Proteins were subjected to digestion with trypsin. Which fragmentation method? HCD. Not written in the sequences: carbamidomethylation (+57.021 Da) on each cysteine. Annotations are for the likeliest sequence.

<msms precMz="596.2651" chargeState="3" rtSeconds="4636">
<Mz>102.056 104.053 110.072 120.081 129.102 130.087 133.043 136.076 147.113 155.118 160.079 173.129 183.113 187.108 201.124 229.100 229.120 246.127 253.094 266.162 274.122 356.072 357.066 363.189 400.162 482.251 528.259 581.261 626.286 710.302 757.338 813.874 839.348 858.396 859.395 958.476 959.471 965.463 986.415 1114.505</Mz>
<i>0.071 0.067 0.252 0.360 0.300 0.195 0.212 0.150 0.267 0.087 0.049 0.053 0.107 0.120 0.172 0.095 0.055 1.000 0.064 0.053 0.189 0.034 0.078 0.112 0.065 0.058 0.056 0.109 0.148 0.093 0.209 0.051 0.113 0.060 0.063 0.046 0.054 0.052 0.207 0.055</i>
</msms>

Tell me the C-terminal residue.
K = lysine.

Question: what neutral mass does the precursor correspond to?
1785.773 Da, obtained as 3 × (m/z − 1.00728).

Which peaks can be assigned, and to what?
{"147.113": "y1 +K", "363.189": "y3 +SE", "581.261": "y5 +SM", "710.302": "y6 +E", "839.348": "y7 +E", "986.415": "y8 +F", "1114.505": "y9 +K", "626.286": "y10++ +H", "757.338": "y12++ +FN(+0.98)", "813.874": "y13++ +L", "274.122": "b2 +CL", "129.102": "y1-H2O", "130.087": "y1-NH3", "133.043": "a1", "246.127": "a2", "253.094": "internal N(+0.98)H", "266.162": "internal HK", "400.162": "internal FN(+0.98)H", "528.259": "internal FN(+0.98)HK", "102.056": "immonium E", "104.053": "immonium M", "110.072": "immonium H", "120.081": "immonium F"}

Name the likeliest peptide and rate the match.
CLFN(+0.98)HKFEESMSEK
Confidence in the match: firm, 99%